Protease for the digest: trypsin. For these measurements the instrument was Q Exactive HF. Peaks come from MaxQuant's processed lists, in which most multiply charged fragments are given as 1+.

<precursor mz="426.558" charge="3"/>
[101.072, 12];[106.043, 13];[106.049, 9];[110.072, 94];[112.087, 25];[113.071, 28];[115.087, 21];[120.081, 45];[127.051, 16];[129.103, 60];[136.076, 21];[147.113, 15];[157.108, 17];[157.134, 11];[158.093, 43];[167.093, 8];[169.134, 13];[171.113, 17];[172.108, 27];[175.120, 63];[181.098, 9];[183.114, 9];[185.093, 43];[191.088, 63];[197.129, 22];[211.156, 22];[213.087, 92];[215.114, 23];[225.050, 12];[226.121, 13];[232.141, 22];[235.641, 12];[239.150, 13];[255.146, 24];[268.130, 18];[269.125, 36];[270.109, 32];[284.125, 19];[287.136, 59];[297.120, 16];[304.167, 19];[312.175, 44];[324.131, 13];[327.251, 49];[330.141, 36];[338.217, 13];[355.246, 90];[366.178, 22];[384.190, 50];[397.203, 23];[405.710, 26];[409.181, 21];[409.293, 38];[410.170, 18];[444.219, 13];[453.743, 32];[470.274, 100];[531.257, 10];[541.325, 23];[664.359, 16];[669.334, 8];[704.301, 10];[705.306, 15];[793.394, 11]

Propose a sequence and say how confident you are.
NGSLLEGHPTPR
How sure: almost certain

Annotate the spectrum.
470.274 is y4, 110.072 is immonium H, 175.120 is y1, 158.093 is y1-NH3, 453.743 is y8++, 112.087 is immonium R-NH3, 255.146 is y2-NH3, 397.203 is y7++, 304.167 is y5++, 157.108 is y1-H2O, 664.359 is y6, 444.219 is b9-H2O++, 324.131 is EGH internal, 235.641 is y4++, 793.394 is y7

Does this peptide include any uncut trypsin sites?
Missed cleavages: none.

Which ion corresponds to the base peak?
The peak at m/z 470.274 is y4: the last 4 residues (PTPR), charge 1+.

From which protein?
Transketolase 2 (tktB, A0ABY3YVY9), residues 105 to 116.